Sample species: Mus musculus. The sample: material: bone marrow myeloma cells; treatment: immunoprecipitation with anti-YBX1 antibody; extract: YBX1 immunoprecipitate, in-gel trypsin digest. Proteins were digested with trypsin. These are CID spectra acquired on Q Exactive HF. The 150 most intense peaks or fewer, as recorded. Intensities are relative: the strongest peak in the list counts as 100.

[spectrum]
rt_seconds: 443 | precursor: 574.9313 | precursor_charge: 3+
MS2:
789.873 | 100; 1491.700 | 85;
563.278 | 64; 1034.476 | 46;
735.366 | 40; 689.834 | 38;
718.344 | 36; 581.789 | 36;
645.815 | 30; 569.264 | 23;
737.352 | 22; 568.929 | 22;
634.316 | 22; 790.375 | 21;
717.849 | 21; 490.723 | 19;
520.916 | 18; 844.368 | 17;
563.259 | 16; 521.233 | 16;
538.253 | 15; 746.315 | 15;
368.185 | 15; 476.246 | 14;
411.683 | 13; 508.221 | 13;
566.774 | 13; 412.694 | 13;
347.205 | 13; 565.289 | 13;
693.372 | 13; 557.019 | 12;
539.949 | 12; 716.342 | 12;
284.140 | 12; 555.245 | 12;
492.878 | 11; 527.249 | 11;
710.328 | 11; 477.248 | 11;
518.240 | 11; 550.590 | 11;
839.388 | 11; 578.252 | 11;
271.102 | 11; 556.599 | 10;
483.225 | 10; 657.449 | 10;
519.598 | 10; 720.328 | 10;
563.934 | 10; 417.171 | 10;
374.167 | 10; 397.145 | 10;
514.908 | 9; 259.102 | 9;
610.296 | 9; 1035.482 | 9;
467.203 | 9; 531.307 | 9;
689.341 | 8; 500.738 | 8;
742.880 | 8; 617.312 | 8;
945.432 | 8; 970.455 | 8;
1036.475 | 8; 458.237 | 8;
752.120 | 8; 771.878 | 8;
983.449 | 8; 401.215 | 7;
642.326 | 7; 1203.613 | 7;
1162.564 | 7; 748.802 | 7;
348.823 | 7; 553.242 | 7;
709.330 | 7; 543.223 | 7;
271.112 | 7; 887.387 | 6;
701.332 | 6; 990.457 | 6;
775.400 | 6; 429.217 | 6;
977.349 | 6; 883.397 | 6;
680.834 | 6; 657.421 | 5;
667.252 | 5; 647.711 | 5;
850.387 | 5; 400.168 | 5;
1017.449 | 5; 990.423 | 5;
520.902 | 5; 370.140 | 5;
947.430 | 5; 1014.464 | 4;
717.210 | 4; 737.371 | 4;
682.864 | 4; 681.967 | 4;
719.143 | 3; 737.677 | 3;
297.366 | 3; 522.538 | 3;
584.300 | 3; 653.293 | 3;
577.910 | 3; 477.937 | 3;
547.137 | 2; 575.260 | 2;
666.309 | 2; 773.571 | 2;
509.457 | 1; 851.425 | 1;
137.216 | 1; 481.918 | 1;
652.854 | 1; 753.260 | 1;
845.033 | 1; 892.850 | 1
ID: GSSGGSGAKPSDTASEATR
Estimated confidence: secure
PTMs: none; Molecular formula: C66H111N23O31; Precursor mass error: -5.5 ppm; Share of listed intensity explained: 47%; Cleavages seen: 14 of 18; Source protein: Eukaryotic translation initiation factor 4 gamma 1 (Eif4g1, Q6NZJ6); Position in protein: 1100-1118; Protein's organism: Mus musculus; Order not shown by the fragments: G1-S2, P10-S11, A17-R19
Explained peaks: y17^2 (789.873); y16 (1491.700); y5 (563.278); y10 (1034.476); y7 (735.366); y7-NH3 (718.344); y11^2 (581.789); y13^2 (645.815); p-H2O^3 M+1 (569.264); y16-H2O^2 (737.352); p-H2O^3 (568.929); y6 (634.316); y17^2 M+1 (790.375); y15^2 (717.849); y7^2 (368.185); y4 (476.246); y3 (347.205); b4-H2O (271.102); int GGSG (259.102); y10 M+1 (1035.482); y14^2 (689.341); y12^2 (617.312); y4-H2O (458.237); y11 (1162.564); y15-NH3^2 (709.330); b8-H2O (543.223); y8 (850.387); y10-NH3 (1017.449)